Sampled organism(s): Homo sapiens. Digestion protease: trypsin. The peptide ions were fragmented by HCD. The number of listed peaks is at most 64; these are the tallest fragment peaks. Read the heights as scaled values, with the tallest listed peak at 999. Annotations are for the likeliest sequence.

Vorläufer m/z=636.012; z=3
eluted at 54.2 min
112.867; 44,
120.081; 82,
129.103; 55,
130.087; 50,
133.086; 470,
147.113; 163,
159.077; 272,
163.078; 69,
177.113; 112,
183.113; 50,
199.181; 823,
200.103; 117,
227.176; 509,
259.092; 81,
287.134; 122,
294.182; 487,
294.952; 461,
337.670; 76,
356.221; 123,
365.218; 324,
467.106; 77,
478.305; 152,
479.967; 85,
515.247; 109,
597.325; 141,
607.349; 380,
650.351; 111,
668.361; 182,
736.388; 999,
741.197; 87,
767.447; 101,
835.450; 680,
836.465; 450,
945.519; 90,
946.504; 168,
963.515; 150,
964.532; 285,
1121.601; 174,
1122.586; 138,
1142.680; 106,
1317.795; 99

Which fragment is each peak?
147.113: y1
294.182: y2
365.218: y3
183.113: y3(2+)
478.305: y4
607.349: y5
736.388: y6
835.450: y7
963.515: y8
1121.601: y10
227.176: b2
356.221: b3
129.103: y1-18
130.087: y1-17
945.519: y8-18
597.325: b6-18
668.361: b7-18
199.181: a2
159.077: internal SA
200.103: internal AQ
259.092: internal EE
287.134: internal SAQ
120.081: imm(F)

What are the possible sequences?
LLEATSAVSAQVEELAFK (confidence 0.99)